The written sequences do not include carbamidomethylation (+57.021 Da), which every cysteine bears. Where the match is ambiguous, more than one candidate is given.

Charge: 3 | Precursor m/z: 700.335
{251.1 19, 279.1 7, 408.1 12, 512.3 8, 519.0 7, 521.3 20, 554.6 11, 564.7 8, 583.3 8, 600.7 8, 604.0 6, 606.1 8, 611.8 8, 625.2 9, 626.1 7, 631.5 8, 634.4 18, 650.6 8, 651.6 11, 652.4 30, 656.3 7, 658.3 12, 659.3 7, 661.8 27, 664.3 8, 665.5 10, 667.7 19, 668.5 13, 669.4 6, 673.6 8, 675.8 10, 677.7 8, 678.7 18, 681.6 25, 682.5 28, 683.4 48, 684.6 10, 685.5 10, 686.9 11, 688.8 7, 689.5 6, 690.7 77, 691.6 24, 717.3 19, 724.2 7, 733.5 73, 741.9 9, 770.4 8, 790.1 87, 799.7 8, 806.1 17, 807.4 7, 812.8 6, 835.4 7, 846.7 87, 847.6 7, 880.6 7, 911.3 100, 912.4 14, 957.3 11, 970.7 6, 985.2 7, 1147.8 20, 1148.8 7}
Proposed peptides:
  DYELIDQDARDLYDAGVK (99%)
Intensity explained: 45%; Cleavages seen: 11 of 17; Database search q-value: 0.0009; Order not fixed by the main ion series: D1-Y2, D11-L12, D14-K18
Identified fragments: 652.4 [y6]; 880.6 [y8]; 519.0 [y9++]; 554.6 [y10++]; 611.8 [y11++]; 675.8 [y12++]; 733.5 [y13++]; 790.1 [y14++]; 846.7 [y15++]; 911.3 [y16++]; 279.1 [b2]; 408.1 [b3]; 521.3 [b4]; 634.4 [b5]; 806.1 [b13++]; 251.1 [a2]

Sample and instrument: Sample from Sus scrofa domesticus. Experimental condition: material: decellularized breast fatty tissue extracellular matrix. The proteins underwent trypsin digestion. Which instrument? LTQ Orbitrap Elite. MS2 resolution: low (0.5 m/z tolerance).